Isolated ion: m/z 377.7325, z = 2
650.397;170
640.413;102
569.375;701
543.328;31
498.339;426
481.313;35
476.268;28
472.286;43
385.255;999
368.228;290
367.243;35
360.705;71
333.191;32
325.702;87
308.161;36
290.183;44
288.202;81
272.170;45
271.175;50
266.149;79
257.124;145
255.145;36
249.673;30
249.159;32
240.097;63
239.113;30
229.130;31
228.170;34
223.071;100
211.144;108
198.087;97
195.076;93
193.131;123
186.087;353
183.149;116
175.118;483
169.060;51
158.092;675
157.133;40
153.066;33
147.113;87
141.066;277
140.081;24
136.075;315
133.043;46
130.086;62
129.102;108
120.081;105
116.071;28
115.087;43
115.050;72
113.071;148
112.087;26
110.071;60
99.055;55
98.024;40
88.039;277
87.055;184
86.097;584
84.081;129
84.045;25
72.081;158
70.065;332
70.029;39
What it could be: {"NAALPLR": "99%"}
Elemental formula: C33H59N11O9 | Theoretical neutral mass: 753.4497 Da | Explained intensity: 64% | Backbone bonds with an ion: 6 of 6 | Protein's organism: Mytilus edulis | Measured neutral mass: 753.450 Da | Order not shown by the fragments: none
Assignments:
650.397;170 (none)
640.413;102 (y6+)
569.375;701 (y5+)
543.328;31 (none)
498.339;426 (y4+)
481.313;35 (y4-NH3+)
476.268;28 (none)
472.286;43 (none)
385.255;999 (y3+)
368.228;290 (y3-NH3+)
367.243;35 (y3-H2O+)
360.705;71 (none)
333.191;32 (none)
325.702;87 (none)
308.161;36 (none)
290.183;44 (none)
288.202;81 (y2+)
272.170;45 (none)
271.175;50 (y2-NH3+)
266.149;79 (none)
257.124;145 (b3+)
255.145;36 (none)
249.673;30 (y4++)
249.159;32 (none)
240.097;63 (b3-NH3+)
239.113;30 (b3-H2O+)
229.130;31 (a3+)
228.170;34 (none)
223.071;100 (none)
211.144;108 (int. LP)
198.087;97 (none)
195.076;93 (none)
193.131;123 (none)
186.087;353 (b2+)
183.149;116 (int. LP-CO)
175.118;483 (y1+)
169.060;51 (b2-NH3+)
158.092;675 (a2+)
157.133;40 (none)
153.066;33 (none)
147.113;87 (none)
141.066;277 (none)
140.081;24 (none)
136.075;315 (none)
133.043;46 (none)
130.086;62 (none)
129.102;108 (none)
120.081;105 (none)
116.071;28 (none)
115.087;43 (none)
115.050;72 (none)
113.071;148 (none)
112.087;26 (Imm-R-NH3)
110.071;60 (none)
99.055;55 (none)
98.024;40 (none)
88.039;277 (none)
87.055;184 (a1+)
86.097;584 (Imm-L/I)
84.081;129 (none)
84.045;25 (none)
72.081;158 (none)
70.065;332 (Imm-P)
70.029;39 (none)

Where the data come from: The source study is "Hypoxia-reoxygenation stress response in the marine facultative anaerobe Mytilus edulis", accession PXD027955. Organism of origin: Mytilus edulis. Sample conditions: material: digestive gland mitochondria; extract: phosphoprotein enrichment; treatment: hypoxia-reoxygenation (10 min anoxia, 15 min reoxygenation). The protease used was trypsin. Instrument = Q Exactive.